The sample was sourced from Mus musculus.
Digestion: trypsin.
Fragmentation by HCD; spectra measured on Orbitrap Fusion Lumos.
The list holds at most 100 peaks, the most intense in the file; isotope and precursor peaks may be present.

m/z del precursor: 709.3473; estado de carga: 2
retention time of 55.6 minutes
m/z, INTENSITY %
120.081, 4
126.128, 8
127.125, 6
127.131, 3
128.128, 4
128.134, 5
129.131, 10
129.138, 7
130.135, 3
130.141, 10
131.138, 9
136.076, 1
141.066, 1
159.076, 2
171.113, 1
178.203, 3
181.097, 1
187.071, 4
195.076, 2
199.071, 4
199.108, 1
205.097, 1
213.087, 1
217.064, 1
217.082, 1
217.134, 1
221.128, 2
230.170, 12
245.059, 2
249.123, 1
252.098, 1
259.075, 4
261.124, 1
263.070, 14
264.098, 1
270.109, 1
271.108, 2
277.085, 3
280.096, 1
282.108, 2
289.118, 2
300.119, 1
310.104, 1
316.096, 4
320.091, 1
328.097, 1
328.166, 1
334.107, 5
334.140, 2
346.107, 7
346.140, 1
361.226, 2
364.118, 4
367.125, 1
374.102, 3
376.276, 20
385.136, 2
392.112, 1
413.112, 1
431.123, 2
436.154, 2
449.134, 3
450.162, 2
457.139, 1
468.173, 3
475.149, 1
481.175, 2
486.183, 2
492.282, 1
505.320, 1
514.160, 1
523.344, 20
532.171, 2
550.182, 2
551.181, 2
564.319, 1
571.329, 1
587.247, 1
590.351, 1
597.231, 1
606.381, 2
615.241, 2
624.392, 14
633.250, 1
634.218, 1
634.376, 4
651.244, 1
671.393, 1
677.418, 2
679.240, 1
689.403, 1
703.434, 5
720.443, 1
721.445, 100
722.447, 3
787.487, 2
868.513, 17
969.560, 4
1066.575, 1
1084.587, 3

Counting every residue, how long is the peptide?
Length: 10 residues.

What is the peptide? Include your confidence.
{"GEM(+15.99)DTFPTFK(+229.16)": 0.99}

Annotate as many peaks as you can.
120.081 -> imm. F; 126.128 -> reporter; 127.125 -> reporter; 127.131 -> reporter; 128.128 -> reporter; 128.134 -> reporter; 129.131 -> reporter; 129.138 -> reporter; 130.135 -> reporter; 130.141 -> reporter; 131.138 -> reporter; 159.076 -> a2; 171.113 -> internal-PT-CO; 181.097 -> internal-PT-H2O; 187.071 -> b2; 199.071 -> internal-DT-H2O; 199.108 -> internal-PT; 217.082 -> internal-DT; 221.128 -> internal-TF-CO; 230.170 -> cleaved tag; 249.123 -> internal-TF; 259.075 -> internal-EM(+15.99)-H2O; 263.070 -> internal-M(+15.99)D; 270.109 -> b3-CH4SO; 277.085 -> internal-EM(+15.99); 316.096 -> b3-H2O; 334.107 -> b3; 346.107 -> internal-M(+15.99)DT-H2O; 364.118 -> internal-M(+15.99)DT; 374.102 -> internal-EM(+15.99)D-H2O; 376.276 -> y1; 385.136 -> b4-CH4SO; 392.112 -> internal-EM(+15.99)D; 431.123 -> b4-H2O; 449.134 -> b4; 486.183 -> b5-CH4SO; 523.344 -> y2; 532.171 -> b5-H2O; 550.182 -> b5; 606.381 -> y3-H2O; 624.392 -> y3; 633.250 -> b6-CH4SO; 679.240 -> b6-H2O; 703.434 -> y4-H2O; 721.445 -> y4; 722.447 -> y4 iso1; 868.513 -> y5; 969.560 -> y6; 1066.575 -> y7-H2O; 1084.587 -> y7

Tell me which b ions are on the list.
b2, b3, b4 and b5.

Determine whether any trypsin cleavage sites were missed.
None.

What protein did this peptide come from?
ATP synthase peripheral stalk subunit F6, mitochondrial (Atp5pf, P97450), residues 85 to 94.

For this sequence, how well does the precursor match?
theoretical_mz=709.3472; error=+0.2 ppm.